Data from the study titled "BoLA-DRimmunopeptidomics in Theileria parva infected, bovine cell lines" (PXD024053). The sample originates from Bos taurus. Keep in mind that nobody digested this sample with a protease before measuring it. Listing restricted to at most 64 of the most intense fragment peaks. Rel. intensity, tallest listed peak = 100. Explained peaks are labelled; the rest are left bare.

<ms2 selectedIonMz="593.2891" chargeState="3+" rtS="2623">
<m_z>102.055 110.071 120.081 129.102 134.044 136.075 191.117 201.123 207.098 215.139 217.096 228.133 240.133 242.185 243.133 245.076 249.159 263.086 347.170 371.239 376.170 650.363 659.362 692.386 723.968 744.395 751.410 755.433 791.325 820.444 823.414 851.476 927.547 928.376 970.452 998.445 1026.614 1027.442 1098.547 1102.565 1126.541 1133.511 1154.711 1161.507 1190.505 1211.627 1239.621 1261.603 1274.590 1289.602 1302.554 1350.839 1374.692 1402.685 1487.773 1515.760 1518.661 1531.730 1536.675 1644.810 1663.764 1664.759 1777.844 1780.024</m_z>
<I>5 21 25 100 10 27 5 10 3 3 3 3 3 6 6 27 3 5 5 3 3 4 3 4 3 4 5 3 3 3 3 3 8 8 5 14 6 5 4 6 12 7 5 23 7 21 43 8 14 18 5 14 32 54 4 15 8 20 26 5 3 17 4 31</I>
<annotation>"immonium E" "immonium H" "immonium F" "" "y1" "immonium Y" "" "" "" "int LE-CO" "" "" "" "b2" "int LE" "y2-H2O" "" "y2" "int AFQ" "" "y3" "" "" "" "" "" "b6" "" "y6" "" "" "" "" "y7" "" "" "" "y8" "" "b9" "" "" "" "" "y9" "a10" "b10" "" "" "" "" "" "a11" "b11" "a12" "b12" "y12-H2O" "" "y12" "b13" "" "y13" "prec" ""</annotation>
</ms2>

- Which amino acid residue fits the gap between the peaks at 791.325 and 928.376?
  The residue mass of histidine (H) is 137.059, which matches the gap of 137.051.

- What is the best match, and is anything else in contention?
  IKAFQYVHDHYLED
Posterior probability: 0.99

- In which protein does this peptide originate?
  Glycoprotein-N-acetylgalactosamine 3-beta-galactosyltransferase 1 (C1GALT1, Q0VC84), residues 148 to 161.